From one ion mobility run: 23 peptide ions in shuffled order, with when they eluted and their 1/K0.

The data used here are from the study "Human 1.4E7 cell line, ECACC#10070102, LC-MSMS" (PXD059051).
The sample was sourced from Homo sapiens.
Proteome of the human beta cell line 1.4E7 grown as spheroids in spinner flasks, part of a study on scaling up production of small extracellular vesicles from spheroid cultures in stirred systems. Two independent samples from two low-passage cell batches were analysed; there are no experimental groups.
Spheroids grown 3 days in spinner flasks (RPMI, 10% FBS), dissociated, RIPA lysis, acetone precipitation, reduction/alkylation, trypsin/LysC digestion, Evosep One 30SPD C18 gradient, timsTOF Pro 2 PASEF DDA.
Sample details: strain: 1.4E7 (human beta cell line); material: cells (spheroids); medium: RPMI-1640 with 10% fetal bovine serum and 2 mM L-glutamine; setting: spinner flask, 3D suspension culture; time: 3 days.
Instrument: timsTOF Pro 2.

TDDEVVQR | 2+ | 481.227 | 6.8 min | 0.777
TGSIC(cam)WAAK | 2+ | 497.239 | 16.1 min | 0.794
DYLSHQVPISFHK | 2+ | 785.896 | 23.2 min | 1.046
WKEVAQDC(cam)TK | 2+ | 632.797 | 7.5 min | 0.923
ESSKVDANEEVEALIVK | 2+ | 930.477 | 28.5 min | 1.151
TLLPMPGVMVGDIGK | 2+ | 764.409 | 38.9 min | 1.030
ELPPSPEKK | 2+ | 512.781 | 6.3 min | 0.832
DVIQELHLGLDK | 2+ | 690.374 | 33.4 min | 0.983
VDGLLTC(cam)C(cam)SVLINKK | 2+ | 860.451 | 26.6 min | 1.142
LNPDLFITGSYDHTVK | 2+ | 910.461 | 31.2 min | 1.199
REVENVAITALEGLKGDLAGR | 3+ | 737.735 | 36.2 min | 0.999
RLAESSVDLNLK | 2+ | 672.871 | 18.5 min | 0.984
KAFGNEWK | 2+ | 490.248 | 10.5 min | 0.820
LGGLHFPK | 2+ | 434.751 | 19.1 min | 0.803
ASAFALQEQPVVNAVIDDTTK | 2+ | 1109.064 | 37.6 min | 1.237
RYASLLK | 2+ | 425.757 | 11.1 min | 0.801
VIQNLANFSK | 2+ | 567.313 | 19.2 min | 0.881
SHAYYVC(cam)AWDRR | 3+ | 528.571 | 15.5 min | 0.797
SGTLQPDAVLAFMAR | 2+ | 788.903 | 40.5 min | 1.001
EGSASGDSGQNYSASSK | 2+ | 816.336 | 5.5 min | 1.001
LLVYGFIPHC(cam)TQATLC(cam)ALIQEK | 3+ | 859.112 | 41.3 min | 1.108
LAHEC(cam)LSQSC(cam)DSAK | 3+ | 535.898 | 7.2 min | 0.794
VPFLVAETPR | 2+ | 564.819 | 29.0 min | 0.909